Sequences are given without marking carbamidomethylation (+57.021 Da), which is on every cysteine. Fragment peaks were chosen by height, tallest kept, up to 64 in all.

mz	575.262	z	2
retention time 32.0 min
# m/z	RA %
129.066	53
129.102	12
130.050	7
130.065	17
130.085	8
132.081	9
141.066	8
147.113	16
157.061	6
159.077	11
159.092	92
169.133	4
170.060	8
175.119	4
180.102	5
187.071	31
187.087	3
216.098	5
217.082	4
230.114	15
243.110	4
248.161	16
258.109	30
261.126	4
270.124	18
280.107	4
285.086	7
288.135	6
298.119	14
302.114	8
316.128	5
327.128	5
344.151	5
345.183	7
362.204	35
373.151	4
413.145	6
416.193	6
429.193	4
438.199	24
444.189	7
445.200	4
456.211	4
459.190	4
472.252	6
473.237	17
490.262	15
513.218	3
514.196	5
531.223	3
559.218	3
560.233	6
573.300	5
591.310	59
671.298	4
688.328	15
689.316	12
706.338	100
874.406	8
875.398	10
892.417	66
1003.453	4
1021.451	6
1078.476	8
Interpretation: AGEWDTQNTK
ID confidence: 0.99
Mods: none
Molecular formula: C48H72N14O19
Share of listed intensity explained: 82%
Species: Bombyx mori
Order not fixed by the main ion series: none
Assigned peaks:
147.113  y1
248.161  y2
362.204  y3
490.262  y4
591.310  y5
706.338  y6
892.417  y7
1021.451  y8
1078.476  y9
129.066  b2
258.109  b3
444.189  b4
559.218  b5
129.102  y1-H2O
130.085  y1-NH3
472.252  y4-H2O
473.237  y4-NH3
573.300  y5-H2O
688.328  y6-H2O
689.316  y6-NH3
874.406  y7-H2O
875.398  y7-NH3
438.199  y7-NH3 2+
1003.453  y8-H2O
230.114  a3
416.193  a4
531.223  a5
159.077  GE-CO internal
187.071  GE internal
216.098  NT internal
217.082  DT internal
243.110  QN internal
288.135  EW-CO internal
298.119  EW-H2O internal
302.114  WD internal
316.128  EW internal
373.151  GEW internal
159.092  Imm-W

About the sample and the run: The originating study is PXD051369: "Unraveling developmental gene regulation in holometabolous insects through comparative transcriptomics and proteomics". Organism: Bombyx mori. Sample conditions: material: whole animal; time: egg, freshly laid (white); stage: egg. The digest was prepared with trypsin. Measured on Orbitrap Exploris 480 (HCD).